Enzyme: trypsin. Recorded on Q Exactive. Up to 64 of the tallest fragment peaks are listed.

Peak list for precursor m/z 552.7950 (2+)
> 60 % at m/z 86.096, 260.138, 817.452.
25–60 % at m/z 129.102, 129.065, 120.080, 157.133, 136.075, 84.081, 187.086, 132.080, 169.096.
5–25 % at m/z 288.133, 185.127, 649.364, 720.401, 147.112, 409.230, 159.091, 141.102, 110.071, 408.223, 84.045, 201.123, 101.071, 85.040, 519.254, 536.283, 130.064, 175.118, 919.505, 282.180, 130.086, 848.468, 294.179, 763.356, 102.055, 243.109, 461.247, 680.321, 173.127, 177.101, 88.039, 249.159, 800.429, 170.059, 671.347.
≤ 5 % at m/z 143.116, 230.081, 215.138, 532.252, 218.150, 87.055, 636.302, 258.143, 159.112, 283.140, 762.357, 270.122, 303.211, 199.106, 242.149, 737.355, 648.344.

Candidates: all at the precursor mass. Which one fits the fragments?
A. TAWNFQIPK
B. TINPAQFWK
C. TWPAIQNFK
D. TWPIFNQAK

It is C, TWPAIQNFK.

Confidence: confident, 99%
Fragment assignments: 86.096 Imm-L/I; 260.138 a2+; 817.452 y7+; 129.102 y1-H2O+; 120.080 Imm-F; 157.133 internal AI-CO; 84.081 Imm-K-NH3; 169.096 internal PA; 288.133 b2+; 185.127 internal AI; 649.364 y5+; 720.401 y6+; 147.112 y1+; 409.230 y7++; 159.091 Imm-W; 141.102 internal PA-CO; 408.223 y3+; 84.045 Imm-Q-NH3; 101.071 Imm-Q; 519.254 y4-NH3+; 536.283 y4+; 282.180 internal PAI; 130.086 y1-NH3+; 294.179 y2+; 243.109 internal QN; 800.429 y7-NH3+; 671.347 internal PAIQNF; 87.055 Imm-N; 270.122 b2-H2O+; 242.149 internal IQ